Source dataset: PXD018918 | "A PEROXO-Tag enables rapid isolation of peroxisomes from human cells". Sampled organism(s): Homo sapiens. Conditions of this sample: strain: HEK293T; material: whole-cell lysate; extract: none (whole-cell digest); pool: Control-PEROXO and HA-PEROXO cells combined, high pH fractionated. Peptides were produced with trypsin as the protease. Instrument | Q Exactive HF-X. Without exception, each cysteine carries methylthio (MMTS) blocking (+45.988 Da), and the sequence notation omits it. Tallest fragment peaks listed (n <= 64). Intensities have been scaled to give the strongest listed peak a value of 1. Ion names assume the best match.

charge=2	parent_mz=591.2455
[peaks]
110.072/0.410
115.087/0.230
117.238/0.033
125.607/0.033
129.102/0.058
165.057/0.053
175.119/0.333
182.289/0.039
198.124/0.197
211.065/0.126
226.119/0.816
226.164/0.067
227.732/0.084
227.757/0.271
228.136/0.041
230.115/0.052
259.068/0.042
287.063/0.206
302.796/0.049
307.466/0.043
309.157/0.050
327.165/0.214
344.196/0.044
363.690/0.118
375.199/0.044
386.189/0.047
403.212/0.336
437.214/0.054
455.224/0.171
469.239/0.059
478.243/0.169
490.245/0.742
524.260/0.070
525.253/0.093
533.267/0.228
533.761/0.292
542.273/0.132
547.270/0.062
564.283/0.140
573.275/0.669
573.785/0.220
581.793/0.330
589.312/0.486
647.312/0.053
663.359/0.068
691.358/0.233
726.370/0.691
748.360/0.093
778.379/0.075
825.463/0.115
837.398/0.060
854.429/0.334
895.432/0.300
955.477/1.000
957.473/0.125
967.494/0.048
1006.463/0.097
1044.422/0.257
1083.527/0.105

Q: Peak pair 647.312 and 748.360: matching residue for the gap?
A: Between the peaks lies a gap of 101.048, matching threonine (T), for which the residue mass is 101.048.

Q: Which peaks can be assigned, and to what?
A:
mz,ion
175.12,y1+
647.31,y6+
748.36,y7+
895.43,y8+
1044.42,y9+
287.06,b2+
542.27,y5-H2O+
259.07,a2+
110.07,imm. H

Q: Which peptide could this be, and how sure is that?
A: HCFTSNEAAR
Assignment confidence: near certain, 99%

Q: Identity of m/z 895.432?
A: m/z 895.432 is due to y8+, that is, the last 8 residues (FTSNEAAR), charge 1+.

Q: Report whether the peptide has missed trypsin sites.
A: No.

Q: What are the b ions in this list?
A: b2.

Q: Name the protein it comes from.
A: tRNA (guanine(6)-N(2))-methyltransferase THUMP3 (THUMPD3, Q9BV44), residues 238 to 247.